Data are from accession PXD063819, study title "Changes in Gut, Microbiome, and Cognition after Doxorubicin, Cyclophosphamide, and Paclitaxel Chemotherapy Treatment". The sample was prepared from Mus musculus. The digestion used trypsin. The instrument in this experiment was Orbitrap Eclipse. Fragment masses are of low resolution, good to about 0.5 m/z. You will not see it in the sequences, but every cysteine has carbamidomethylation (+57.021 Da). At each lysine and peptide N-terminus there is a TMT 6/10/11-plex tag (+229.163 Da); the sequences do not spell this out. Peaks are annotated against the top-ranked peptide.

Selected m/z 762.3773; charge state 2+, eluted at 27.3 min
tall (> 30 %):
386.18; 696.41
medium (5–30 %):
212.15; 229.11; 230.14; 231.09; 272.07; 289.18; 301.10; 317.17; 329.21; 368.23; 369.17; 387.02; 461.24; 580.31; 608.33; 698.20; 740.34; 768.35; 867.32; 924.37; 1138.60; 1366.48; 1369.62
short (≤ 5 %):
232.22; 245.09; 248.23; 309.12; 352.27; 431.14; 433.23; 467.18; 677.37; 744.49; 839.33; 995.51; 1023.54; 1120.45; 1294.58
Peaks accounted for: 386.18: y(3) | 329.21: y(6)²⁺ | 317.17: b(1) | 461.24: b(3) | 608.33: b(4) | 768.35: b(5) | 867.32: b(6) | 924.37: b(7) | 1023.54: b(8) | 1138.60: b(9) | 272.07: y(2)-NH3 | 368.23: y(3)-H2O | 369.17: y(3)-NH3 | 1120.45: b(9)-H2O | 433.23: a(3) | 580.31: a(4) | 740.34: a(5) | 839.33: a(6) | 995.51: a(8) | 289.18: y(2) or a(1) | 387.02: y(3) 13C
Shortlist:
1. SGSFCVGVDPNR	99%
PTMs: only the fixed ones | Molecular formula: C61[13C]4H103N18[15N]O21S | Calculated monoisotopic mass: 1522.7401 Da | Share of listed intensity explained: 64% | Bond coverage: 8 of 11 | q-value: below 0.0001 | Source protein: Carboxypeptidase A2 (Cpa2, Q504N0) | Observed mass: 1522.740 Da | Residues the ladder does not order: G2-S3, P10-R12